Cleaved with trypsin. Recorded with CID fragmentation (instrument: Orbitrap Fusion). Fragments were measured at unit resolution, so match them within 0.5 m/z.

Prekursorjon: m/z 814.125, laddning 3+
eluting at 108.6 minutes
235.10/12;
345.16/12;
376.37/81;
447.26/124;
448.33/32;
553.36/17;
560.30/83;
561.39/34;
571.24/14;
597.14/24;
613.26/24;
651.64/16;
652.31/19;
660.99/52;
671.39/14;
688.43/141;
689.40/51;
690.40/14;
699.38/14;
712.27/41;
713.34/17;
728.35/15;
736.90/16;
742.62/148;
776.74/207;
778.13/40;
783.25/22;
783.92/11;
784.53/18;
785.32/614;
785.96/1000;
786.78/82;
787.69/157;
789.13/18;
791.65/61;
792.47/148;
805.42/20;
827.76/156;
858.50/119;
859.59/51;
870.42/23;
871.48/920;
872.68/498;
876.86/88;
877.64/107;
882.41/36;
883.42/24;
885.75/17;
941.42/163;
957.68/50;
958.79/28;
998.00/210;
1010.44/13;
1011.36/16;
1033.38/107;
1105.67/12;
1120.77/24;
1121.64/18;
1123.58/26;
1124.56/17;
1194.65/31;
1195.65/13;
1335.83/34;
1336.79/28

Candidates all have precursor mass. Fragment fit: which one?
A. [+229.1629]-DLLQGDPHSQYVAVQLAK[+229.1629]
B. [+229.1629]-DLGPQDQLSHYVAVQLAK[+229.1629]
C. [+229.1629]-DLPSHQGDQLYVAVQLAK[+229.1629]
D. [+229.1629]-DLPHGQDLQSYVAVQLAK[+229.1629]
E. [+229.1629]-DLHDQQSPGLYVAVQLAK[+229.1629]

Option A. b and y ions matched in the spectrum: 26 for A, 17 for B, 17 for C, 21 for D and 17 for E.

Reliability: 99%
Marked peaks:
m/z 376.37: y1
m/z 447.26: y2
m/z 560.30: y3
m/z 688.43: y4
m/z 787.69: y5
m/z 858.50: y6
m/z 957.68: y7
m/z 1120.77: y8
m/z 1335.83: y10
m/z 785.32: y12²⁺
m/z 597.14: b9²⁺
m/z 660.99: b10²⁺
m/z 742.62: b11²⁺
m/z 827.76: b13²⁺
m/z 876.86: b14²⁺
m/z 941.42: b15²⁺
m/z 998.00: b16²⁺
m/z 1033.38: b17²⁺
m/z 776.74: y12-H2O²⁺ or y12-NH3²⁺
m/z 871.48: b6 or y14²⁺
m/z 448.33: y2+i
m/z 561.39: y3+i
m/z 689.40: y4+i
m/z 859.59: y6+i
m/z 958.79: y7+i
m/z 1121.64: y8+i
m/z 1336.79: y10+i